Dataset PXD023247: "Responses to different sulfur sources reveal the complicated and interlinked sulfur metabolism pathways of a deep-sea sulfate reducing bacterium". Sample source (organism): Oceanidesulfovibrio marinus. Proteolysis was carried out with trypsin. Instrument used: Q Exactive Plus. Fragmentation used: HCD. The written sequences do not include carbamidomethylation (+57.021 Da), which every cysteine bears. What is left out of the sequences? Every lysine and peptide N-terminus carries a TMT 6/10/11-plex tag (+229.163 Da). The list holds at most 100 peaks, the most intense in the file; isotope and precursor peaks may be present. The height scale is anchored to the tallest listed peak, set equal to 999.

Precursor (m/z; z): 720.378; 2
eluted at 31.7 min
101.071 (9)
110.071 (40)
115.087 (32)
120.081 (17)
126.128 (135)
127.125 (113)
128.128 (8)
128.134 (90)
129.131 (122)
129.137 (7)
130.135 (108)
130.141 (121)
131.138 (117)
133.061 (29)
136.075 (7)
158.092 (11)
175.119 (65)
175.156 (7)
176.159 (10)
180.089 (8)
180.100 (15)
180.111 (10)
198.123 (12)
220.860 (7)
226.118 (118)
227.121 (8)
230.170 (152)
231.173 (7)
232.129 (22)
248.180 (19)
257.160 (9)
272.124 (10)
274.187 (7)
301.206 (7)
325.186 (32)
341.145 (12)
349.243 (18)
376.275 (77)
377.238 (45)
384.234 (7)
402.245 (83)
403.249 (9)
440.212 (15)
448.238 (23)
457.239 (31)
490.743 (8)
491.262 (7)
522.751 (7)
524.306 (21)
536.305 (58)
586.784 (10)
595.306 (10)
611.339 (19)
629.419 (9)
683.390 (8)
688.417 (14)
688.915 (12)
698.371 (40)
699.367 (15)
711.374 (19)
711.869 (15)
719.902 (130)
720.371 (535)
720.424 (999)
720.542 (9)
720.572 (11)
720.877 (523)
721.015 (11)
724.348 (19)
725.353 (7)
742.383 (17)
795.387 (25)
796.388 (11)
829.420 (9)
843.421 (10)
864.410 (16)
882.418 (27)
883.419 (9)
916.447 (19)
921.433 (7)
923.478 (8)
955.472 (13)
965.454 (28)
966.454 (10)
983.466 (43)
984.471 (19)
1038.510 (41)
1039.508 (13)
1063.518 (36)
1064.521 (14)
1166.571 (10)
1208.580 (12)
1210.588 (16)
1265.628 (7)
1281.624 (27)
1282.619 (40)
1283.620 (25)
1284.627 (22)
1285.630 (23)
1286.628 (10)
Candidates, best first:
1) FFSSPQDQVR: confident
Calculated monoisotopic mass: 1438.7408 Da
Explained intensity: 32%
Cleavages seen: 8 of 9
Source protein: Leucine-binding protein domain-containing protein (DQK91_20595, A0A6P1ZBK3)
Protein positions: 389-398
Taxon: Oceanidesulfovibrio marinus
Measured neutral mass: 1438.741 Da
Order taken from the database: P5-Q6
Identified fragments: 230.170 cleaved tag, 126.128 tag reporter, 129.131 tag reporter, 130.141 tag reporter, 131.138 tag reporter, 127.125 tag reporter, 130.135 tag reporter, 128.134 tag reporter, 402.245 y3, 175.119 y1, 377.238 b1, 1038.510 b7, 698.371 b4, 1063.518 y9, 524.306 b2, 711.374 p-H2O++, 916.447 y8, 611.339 b3, 349.243 a1, 120.081 imm F, 742.383 y6, 711.869 p-H2O++ iso1, 1064.521 y9 iso1, 1039.508 b7 iso1, 341.145 internal PQD, 158.092 y1-NH3, 1166.571 b8, 272.124 internal SSP, 101.071 imm Q, 829.420 y7, 403.249 y3 iso1, 257.160 y2-NH3, 128.128 tag reporter, 923.478 b6, 129.137 tag reporter, 384.234 y3-H2O, 274.187 y2, 231.173 cleaved tag iso1, 1265.628 b9